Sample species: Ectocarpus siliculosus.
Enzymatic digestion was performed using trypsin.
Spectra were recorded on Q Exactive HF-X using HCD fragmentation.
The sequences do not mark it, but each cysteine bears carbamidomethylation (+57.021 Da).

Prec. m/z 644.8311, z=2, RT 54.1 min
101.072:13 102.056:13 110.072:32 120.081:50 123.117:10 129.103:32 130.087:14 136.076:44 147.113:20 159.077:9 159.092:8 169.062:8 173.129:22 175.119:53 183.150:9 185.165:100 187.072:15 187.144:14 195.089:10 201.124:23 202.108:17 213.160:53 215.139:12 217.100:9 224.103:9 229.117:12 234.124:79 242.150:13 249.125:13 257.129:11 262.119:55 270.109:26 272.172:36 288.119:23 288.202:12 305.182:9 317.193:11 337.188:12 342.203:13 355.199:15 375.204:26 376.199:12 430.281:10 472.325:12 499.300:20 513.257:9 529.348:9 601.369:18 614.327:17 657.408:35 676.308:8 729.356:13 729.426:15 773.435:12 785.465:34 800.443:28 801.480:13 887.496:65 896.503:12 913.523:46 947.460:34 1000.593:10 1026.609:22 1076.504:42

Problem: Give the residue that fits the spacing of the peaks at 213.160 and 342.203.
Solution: The gap equals 129.043 and corresponds to glutamate (E), which has a residue mass of 129.043.

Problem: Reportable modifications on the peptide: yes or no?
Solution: No reportable modification.

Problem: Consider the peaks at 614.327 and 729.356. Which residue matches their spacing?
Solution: The peaks are 115.029 apart, matching aspartate (D) with residue mass 115.027.

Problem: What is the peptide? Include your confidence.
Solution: LVEFADDQVPR
Match confidence: 99%
Lower-ranked matches: nothing close

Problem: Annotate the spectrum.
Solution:
mz,ion
101.072,Q immonium
102.056,E immonium
120.081,F immonium
175.119,y1
185.165,a2
213.160,b2
272.172,y2
342.203,b3
499.300,y4
614.327,y5
729.356,y6
947.460,y8
1076.504,y9

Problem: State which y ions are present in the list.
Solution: y1, y2, y4, y5, y6, y8 and y9.

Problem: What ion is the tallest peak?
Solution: m/z 185.165 is labelled a2, which refers to the first 2 residues (LV), charge 1+, minus CO.

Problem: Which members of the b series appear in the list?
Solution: b2 and b3.

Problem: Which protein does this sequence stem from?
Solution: Spliceosomal protein sap, putative (Esi_0058_0037, D7G4R9), residues 1062 to 1072.